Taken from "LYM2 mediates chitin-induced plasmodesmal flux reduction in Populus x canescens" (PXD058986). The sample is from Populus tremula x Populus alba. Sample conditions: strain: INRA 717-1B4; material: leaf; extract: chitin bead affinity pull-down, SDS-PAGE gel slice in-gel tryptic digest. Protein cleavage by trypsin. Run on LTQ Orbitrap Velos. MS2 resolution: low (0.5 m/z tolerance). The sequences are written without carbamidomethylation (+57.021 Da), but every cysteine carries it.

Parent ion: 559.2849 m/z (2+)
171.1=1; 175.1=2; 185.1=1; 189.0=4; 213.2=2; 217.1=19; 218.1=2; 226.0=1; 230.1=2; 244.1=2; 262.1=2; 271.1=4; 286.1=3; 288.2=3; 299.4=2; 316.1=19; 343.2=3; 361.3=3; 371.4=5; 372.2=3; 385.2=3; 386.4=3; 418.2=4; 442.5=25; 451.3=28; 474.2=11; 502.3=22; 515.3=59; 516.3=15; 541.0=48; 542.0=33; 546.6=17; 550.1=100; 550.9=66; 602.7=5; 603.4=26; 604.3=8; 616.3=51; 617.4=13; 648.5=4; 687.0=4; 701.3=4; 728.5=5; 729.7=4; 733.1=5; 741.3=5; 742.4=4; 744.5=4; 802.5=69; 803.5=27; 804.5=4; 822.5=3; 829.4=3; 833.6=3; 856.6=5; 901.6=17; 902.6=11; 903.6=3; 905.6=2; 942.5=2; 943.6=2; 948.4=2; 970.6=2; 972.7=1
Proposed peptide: SEVWTPGSVR
Certainty: very high, 98%
Modified residues: none | Molecular formula: C49H76N14O16 | Precursor error: -1.0 ppm | Explained intensity: 66% | Bond coverage: 7 of 9 | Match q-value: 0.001 | Precursor neutral mass: 1116.555 Da
Peak assignments: 175.1 = y1; 189.0 = a2; 217.1 = b2; 288.2 = a3; 316.1 = b3; 343.2 = y3-H2O; 361.3 = y3; 418.2 = y4; 442.5 = y8-H2O^2; 451.3 = y8^2; 474.2 = a4; 502.3 = b4; 515.3 = y5; 516.3 = y5+i; 550.1 = p-H2O^2; 603.4 = b5; 604.3 = b5+i; 616.3 = y6; 617.4 = y6+i; 802.5 = y7; 803.5 = y7+i; 901.6 = y8; 902.6 = y8+i; 943.6 = b9